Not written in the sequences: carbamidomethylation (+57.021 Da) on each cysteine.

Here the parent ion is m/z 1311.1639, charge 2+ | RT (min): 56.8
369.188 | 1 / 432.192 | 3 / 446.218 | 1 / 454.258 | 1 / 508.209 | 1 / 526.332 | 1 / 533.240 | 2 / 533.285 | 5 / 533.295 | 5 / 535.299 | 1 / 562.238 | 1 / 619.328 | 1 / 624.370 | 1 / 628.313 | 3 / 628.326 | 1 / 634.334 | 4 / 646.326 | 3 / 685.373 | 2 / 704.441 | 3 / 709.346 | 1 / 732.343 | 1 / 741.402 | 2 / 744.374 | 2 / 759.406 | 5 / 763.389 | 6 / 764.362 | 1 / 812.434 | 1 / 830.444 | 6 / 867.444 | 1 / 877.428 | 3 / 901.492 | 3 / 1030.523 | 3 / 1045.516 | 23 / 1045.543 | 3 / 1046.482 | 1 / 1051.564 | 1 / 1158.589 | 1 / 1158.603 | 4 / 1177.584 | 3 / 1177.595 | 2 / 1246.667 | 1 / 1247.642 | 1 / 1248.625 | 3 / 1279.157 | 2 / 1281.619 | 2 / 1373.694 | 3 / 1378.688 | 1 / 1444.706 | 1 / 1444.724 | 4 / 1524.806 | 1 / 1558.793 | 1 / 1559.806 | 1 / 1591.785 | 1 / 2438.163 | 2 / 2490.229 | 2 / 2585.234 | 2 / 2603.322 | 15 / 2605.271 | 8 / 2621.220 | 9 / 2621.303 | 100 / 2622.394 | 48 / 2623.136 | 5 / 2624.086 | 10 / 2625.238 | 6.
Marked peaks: 533.295 is y5, 634.334 is y6 +T, 763.389 is y7 +E, 877.428 is y8 +N, 1045.516 is y10 +PA, 1158.603 is y11 +L, 1373.694 is y13 +QS, 1444.724 is y14 +A, 1591.785 is y15 +F, 432.192 is b4, 533.240 is b5 +T, 646.326 is b6 +L, 759.406 is b7 +L, 830.444 is b8 +A, 901.492 is b9 +A, 1030.523 is b10 +E, 1177.595 is b11 +F, 1248.625 is b12 +A, 628.313 is b6-H2O, 741.402 is b7-H2O, 812.434 is b8-H2O, 1558.793 is b15-H2O, 1559.806 is b15-NH3, 1279.157 is precursor-CH4SO++, 2621.303 is precursor
Best match: M(ox)VNATLLAAEFAQSLPANETPSTTK [99%]
Molecular formula: C113H185N29O40S | Calculated mass: 2620.3054 Da | Precursor mass error: +3.0 ppm | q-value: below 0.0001 | Species: Chryseobacterium nematophagum | Order not fixed by the main ion series: M1-A4, Q13-S14, P16-A17, P21-K25

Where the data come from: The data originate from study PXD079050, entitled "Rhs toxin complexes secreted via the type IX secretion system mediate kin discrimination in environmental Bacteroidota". Organism: Chryseobacterium nematophagum. Recorded for this sample: material: culture supernatant (secreted proteins); time: overnight culture; extract: TCA precipitation. Proteolysis was carried out with trypsin. MS instrument: timsTOF HT.